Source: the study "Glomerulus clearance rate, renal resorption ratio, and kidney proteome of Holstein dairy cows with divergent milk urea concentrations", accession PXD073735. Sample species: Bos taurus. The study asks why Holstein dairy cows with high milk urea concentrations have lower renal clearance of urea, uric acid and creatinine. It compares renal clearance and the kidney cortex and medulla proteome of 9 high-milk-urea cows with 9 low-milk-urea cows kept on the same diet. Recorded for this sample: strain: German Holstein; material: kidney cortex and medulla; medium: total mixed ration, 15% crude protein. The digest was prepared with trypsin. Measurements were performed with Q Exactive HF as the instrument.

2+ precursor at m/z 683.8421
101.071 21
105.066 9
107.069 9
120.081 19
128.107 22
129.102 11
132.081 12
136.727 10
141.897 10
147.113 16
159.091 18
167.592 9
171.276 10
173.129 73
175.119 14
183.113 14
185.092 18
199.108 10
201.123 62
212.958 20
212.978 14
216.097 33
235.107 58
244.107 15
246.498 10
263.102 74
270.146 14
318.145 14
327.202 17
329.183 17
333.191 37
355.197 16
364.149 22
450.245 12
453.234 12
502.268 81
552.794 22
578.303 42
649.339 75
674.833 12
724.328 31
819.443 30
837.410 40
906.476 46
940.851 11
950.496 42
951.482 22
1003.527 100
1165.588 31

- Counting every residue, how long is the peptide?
  Length: 13 residues.

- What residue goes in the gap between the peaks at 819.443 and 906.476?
  With a residue mass of 87.032, serine (S) matches the gap of 87.033.

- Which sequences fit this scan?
  DFTPSGIAGAFQR
Conf.: 0.99

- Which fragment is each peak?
  - 175.119: y1
- 450.245: y3
- 578.303: y5
- 649.339: y6
- 819.443: y8
- 906.476: y9
- 1003.527: y10
- 502.268: y10(2+)
- 552.794: y11(2+)
- 263.102: b2
- 364.149: b3
- 235.107: a2
- 674.833: prec-18(2+)
- 185.092: int(PS)
- 199.108: int(TP)
- 329.183: int(SGIA)
- 355.197: int(PSGI)
- 101.071: Imm-Q
- 120.081: Imm-F
Probable co-eluting peptide: VTSQLIDFEWK (2+, m/z 683.36): y1 147.113, b2 201.123, y2 333.191, y5 724.328, y6 837.410, y7 950.496, y9 1165.588